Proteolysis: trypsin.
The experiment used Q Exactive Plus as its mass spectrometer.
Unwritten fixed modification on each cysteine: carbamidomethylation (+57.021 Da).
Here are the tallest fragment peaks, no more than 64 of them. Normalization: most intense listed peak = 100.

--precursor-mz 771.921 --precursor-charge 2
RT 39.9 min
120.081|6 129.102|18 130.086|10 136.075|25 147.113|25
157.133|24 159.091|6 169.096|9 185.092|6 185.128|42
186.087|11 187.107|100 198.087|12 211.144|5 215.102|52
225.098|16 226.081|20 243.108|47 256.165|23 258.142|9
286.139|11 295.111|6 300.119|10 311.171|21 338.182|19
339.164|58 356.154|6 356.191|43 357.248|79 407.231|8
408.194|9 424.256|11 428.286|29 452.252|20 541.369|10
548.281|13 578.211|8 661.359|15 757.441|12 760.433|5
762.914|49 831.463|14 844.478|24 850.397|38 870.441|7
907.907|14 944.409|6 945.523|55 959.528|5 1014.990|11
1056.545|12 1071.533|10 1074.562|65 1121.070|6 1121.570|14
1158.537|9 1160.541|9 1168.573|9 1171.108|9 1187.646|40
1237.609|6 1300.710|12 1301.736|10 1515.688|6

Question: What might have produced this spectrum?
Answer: QNLLETSSELAPLK
Probability correct: 99%
Alternatives: none

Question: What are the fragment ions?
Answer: 129.10 (y1-H2O) | 130.09 (y1-NH3) | 147.11 (y1) | 157.13 (internal-LA-CO) | 169.10 (internal-AP) | 185.13 (internal-LA) | 211.14 (internal-PL) | 225.10 (b2-H2O) | 226.08 (b2-NH3) | 243.11 (b2) | 338.18 (b3-H2O) | 339.16 (b3-NH3) | 356.19 (b3) | 357.25 (y3) | 428.29 (y4) | 452.25 (b4-NH3) | 541.37 (y5) | 757.44 (y7) | 762.91 (parent-H2O++) | 844.48 (y8) | 945.52 (y9) | 1056.55 (y10-H2O) | 1074.56 (y10) | 1168.57 (b11-H2O) | 1187.65 (y11)

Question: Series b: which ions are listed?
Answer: b2 and b3.